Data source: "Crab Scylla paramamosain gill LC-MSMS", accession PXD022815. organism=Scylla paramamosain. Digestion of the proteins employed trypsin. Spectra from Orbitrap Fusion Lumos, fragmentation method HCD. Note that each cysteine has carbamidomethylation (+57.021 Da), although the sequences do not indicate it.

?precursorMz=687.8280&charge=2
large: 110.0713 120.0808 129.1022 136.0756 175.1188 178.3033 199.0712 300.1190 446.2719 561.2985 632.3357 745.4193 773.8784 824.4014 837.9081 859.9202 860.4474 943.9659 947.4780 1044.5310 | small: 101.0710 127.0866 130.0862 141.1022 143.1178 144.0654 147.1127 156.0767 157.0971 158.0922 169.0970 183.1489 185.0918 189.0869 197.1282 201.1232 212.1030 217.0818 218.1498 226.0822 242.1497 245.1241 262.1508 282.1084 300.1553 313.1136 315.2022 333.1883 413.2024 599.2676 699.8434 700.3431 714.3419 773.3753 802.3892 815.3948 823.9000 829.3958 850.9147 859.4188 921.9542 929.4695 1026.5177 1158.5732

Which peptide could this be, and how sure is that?
DTNPSDLADLASR
Chance of being right: 99%

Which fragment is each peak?
157.0971 -> int(PS-CO); 158.0922 -> y1-NH3+; 175.1188 -> y1+; 185.0918 -> int(PS); 189.0869 -> a2+; 199.0712 -> b2-H2O+; 212.1030 -> int(NP); 217.0818 -> b2+; 245.1241 -> y2-NH3+; 262.1508 -> y2+; 282.1084 -> int(PSD-H2O); 300.1190 -> int(PSD); 300.1553 -> int(DLA); 313.1136 -> b3-H2O+; 333.1883 -> y3+; 413.2024 -> int(PSDL); 446.2719 -> y4+; 561.2985 -> y5+; 599.2676 -> int(PSDLAD); 632.3357 -> y6+; 745.4193 -> y7+; 860.4474 -> y8+; 929.4695 -> y9-H2O+; 947.4780 -> y9+; 1026.5177 -> y10-H2O+; 1044.5310 -> y10+; 1158.5732 -> y11+